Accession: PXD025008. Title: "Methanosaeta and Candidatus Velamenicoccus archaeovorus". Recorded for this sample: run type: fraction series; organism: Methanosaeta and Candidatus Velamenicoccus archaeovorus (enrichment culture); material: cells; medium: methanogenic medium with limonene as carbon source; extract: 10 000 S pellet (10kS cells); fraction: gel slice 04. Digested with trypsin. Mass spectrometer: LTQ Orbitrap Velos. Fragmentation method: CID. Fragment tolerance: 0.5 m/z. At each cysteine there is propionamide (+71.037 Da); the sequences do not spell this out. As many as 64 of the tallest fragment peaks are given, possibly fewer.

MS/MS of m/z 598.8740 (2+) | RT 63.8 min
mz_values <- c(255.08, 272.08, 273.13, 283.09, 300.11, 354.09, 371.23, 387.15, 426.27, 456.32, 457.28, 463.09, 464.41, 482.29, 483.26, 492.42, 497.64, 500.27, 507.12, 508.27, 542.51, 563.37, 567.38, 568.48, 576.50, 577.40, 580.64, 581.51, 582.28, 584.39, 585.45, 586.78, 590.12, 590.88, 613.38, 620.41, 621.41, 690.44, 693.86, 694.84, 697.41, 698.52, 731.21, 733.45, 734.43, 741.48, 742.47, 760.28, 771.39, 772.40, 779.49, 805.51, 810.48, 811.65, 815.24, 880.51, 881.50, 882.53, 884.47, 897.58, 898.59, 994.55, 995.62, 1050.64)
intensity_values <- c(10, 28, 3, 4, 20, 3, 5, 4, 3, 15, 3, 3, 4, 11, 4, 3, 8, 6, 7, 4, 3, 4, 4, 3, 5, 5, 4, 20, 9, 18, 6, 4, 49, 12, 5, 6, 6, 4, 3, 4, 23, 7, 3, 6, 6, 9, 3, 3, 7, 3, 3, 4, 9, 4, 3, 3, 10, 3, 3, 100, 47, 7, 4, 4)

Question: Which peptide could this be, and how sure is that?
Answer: WISLIQPVLK
Conf.: 99%

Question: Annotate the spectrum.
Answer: 897.58 is y8 | 590.12 is p-18(2+) | 898.59 is y8 iso1 | 272.08 is a2 | 697.41 is y6 | 300.11 is b2 | 584.39 is y5 | 456.32 is y4 | 482.29 is b4-18 | 741.48 is b6 | 810.48 is y7 | 698.52 is y6 iso1 | 500.27 is b4 | 613.38 is b5 | 387.15 is b3 | 567.38 is y5-17 | 811.65 is y7 iso1 | 1050.64 is b9 | 483.26 is b4-18 iso1 | 880.51 is y8-17 | 742.47 is b6 iso1 | 457.28 is y4 iso1

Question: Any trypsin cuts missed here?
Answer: None.

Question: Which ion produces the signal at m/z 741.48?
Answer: It is b6 at m/z 741.48: the first 6 residues (WISLIQ), charge 1+.